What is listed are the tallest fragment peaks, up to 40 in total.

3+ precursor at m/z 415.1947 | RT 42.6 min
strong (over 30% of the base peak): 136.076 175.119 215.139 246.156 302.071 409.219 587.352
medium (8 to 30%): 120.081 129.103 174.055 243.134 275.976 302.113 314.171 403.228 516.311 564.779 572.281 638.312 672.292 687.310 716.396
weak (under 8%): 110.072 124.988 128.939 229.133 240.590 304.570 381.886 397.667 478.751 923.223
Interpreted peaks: 175.12 (y(1) +R), 246.16 (y(2) +A), 409.22 (y(3) +Y), 572.28 (y(4) +Y), 687.31 (y(5) +D), 478.75 (y(7)^2 +RI), 564.78 (y(9)^2 +GD), 672.29 (b(6)), 229.13 (y(2)-NH3), 136.08 (imm. Y)
Hits:
* DGDRIDYYAR	0.99
Modified residues: none | Elemental formula: C53H78N16O19 | Monoisotopic mass: 1242.5629 Da | Intensity explained: 46% | Bond coverage: 7 of 9 | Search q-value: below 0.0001

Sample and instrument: The sample material stems from Arabidopsis thaliana. Experimental condition: strain: Columbia-0; genotype: wild type. The enzyme used for digestion was trypsin. The instrument was Q Exactive HF, and the fragmentation method was HCD.